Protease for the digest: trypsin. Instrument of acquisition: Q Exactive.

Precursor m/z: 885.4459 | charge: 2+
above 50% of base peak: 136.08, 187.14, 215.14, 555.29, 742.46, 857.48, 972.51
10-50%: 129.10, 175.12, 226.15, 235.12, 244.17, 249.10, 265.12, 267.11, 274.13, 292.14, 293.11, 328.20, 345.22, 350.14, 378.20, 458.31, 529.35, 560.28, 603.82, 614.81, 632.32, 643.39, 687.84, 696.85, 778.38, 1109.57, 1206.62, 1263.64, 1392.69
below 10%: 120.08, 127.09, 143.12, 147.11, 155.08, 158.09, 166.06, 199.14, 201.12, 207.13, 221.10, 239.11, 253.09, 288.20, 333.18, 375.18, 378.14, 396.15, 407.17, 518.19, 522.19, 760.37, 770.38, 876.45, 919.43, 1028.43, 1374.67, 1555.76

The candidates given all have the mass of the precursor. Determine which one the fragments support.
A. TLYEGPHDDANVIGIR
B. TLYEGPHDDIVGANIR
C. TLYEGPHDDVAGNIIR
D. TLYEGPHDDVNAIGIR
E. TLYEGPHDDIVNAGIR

Chosen: D (TLYEGPHDDVNAIGIR). Matched b and y ions by option: 20 for A, 18 for B, 19 for C, 22 for D and 19 for E.

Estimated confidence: firm
Fragment assignments:
187.14	a2
972.51	y9
136.08	Imm-Y
215.14	b2
857.48	y8
742.46	y7
555.29	y10++
1263.64	y12
175.12	y1
1206.62	y11
632.32	y12++
345.22	y3
778.38	y14++
643.39	y6
687.84	y13-H2O++
1109.57	y10
603.82	y11++
235.12	internal PH
293.11	internal YE
458.31	y4
350.14	internal YEG
529.35	y5
1392.69	y13
265.12	internal YE-CO
378.20	b3
328.20	y3-NH3
696.85	y13++
292.14	internal GPH
1555.76	y14
253.09	internal HD
407.17	internal GPHD
158.09	y1-NH3
127.09	internal GP-CO
207.13	internal PH-CO
1374.67	y13-H2O
876.45	precursor-H2O++
288.20	y2
1028.43	b9
155.08	internal GP